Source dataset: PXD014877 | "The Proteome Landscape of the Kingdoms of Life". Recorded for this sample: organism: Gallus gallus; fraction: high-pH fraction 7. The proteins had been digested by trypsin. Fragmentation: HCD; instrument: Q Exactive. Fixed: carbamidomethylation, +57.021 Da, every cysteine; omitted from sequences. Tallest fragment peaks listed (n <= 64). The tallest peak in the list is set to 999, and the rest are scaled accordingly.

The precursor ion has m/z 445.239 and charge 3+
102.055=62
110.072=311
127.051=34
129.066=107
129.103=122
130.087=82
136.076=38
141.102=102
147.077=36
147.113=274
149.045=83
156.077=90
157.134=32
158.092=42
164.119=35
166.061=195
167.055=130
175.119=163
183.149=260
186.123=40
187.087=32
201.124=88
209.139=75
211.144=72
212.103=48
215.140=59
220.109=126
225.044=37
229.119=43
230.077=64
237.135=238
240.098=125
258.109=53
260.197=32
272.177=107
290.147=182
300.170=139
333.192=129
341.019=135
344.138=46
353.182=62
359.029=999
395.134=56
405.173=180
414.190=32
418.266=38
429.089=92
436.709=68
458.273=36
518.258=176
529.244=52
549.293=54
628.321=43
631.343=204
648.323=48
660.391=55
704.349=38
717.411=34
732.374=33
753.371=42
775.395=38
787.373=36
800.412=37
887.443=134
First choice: VHPISTAVKGMHG
Assignment confidence: moderate
Not ruled out: none found
Peak assignments: 110.072 (imm H), 209.139 (a2), 237.135 (b2), 344.138 (y3), 458.273 (b9-H2O++), 549.293 (y11++), 628.321 (y6), 800.412 (y8), 887.443 (y9)